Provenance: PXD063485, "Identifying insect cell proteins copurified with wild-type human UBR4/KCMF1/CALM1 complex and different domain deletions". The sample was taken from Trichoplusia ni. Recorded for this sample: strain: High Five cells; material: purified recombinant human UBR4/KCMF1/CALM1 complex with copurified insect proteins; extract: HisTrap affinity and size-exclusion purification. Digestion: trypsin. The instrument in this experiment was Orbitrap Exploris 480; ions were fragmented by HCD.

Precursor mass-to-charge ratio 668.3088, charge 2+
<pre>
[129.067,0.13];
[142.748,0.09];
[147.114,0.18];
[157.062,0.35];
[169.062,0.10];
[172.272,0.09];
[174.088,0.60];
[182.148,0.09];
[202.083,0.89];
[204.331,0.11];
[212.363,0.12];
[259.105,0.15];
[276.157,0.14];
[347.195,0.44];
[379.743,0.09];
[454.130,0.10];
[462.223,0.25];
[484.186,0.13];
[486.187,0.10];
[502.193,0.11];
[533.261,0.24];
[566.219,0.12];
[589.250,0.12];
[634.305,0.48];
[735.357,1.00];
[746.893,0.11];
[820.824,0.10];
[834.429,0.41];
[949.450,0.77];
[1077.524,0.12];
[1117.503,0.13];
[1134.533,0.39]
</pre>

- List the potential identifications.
  NSGQDVTTADAEK
Confidence: probable

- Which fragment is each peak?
  y1 at 147.114 | a2 at 174.088 | b2 at 202.083 | b3 at 259.105 | y2 at 276.157 | y3 at 347.195 | y4 at 462.223 | b5-H2O at 484.186 | b5 at 502.193 | y5 at 533.261 | y6 at 634.305 | y7 at 735.357 | y8 at 834.429 | y9 at 949.450 | y11-NH3 at 1117.503 | y11 at 1134.533